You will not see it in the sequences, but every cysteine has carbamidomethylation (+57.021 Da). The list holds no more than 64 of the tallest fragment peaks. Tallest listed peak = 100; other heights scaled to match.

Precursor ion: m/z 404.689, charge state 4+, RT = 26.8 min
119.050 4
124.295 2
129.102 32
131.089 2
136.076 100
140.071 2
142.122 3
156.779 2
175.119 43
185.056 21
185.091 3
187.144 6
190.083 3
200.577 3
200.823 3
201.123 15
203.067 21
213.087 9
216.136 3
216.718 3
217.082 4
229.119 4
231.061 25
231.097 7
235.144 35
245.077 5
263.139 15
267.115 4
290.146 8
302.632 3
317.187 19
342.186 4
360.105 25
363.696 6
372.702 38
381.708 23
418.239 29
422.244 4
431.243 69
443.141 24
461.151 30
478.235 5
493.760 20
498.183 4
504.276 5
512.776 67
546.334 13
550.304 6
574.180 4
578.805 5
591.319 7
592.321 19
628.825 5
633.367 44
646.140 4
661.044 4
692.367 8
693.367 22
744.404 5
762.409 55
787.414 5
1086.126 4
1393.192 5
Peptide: DDETMYVESKKDR
Conf.: 0.99
Mods: none; Calculated monoisotopic mass: 1614.7196 Da; Matched intensity: 77%; Bonds covered: 11 of 12; Neutral mass: 1614.727 Da; Residues whose order the peaks leave open: none
Explained peaks:
imm. Y	136.076
y1	175.119
int. VE-CO	201.123
a2	203.067
int. ET-H2O	213.087
int. SK	216.136
int. ES	217.082
int. VE	229.119
b2	231.061
int. ET	231.097
int. YV-CO	235.144
int. DE	245.077
int. YV	263.139
y2	290.146
y5^2	317.187
y8^3	342.186
b3	360.105
y6-H2O^2	372.702
y6^2	381.708
y3	418.239
y7-H2O^2	422.244
y7^2	431.243
b4-H2O	443.141
b4	461.151
y8^2	512.776
y4	546.334
b5-H2O	574.180
y10^2	628.825
y5	633.367
y6-H2O	744.404
y6	762.409

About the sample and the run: The sample was prepared from Homo sapiens. Proteins were subjected to digestion with trypsin. Fragment ions were generated by HCD.